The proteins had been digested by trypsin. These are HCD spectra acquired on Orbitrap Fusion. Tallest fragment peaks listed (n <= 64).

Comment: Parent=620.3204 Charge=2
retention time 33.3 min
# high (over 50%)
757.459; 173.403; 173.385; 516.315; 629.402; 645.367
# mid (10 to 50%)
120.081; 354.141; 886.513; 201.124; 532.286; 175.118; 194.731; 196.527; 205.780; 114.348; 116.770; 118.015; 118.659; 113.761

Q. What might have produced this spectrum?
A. (pyro)-QNQEGAILEVR
ID confidence: confident

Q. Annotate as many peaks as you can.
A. y1 +R = 175.118, y4 +LEV = 516.315, y5 +I = 629.402, y7 +GA = 757.459, y8 +E = 886.513, b3 +(pyro)-QNQ = 354.141

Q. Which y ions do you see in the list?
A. y1, y4, y5, y7 and y8.

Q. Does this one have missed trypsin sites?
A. None.